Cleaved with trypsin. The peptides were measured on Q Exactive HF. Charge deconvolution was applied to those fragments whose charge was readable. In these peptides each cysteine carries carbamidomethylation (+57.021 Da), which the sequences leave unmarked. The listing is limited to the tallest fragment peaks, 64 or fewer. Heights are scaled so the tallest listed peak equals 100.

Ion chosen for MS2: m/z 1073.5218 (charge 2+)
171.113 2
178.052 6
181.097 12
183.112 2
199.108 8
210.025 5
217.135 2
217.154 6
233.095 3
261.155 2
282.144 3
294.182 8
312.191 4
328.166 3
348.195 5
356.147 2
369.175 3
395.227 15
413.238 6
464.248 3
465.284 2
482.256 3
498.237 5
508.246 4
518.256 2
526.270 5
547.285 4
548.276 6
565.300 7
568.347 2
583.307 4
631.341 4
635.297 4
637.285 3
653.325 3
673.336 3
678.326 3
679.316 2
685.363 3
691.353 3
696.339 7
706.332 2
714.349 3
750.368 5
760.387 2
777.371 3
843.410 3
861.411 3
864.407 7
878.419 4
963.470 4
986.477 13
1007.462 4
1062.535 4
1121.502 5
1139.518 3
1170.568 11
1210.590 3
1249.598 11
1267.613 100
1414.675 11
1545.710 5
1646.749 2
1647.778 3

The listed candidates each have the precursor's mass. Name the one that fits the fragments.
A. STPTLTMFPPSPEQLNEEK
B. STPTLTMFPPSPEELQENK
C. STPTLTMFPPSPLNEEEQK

Answer: B (STPTLTMFPPSPEELQENK).

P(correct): 0.99
Fragment assignments: 261.155: y(2)+ | 518.256: y(4)+ | 631.341: y(5)+ | 760.387: y(6)+ | 986.477: y(8)+ | 1170.568: y(10)+ | 1267.613: y(11)+ | 1414.675: y(12)+ | 1545.710: y(13)+ | 1646.749: y(14)+ | 1249.598: y(11)-H2O+ | 369.175: b(4)-H2O+ | 482.256: b(5)-H2O+ | 583.307: b(6)-H2O+ | 714.349: b(7)-H2O+ | 861.411: b(8)-H2O+ | 171.113: internal-TP-CO | 181.097: internal-TP-H2O | 199.108: internal-TP | 233.095: internal-TM | 282.144: internal-PPS | 294.182: internal-PTL-H2O | 312.191: internal-PTL | 356.147: internal-PEE | 413.238: internal-TPTL | 637.285: internal-PPSPEE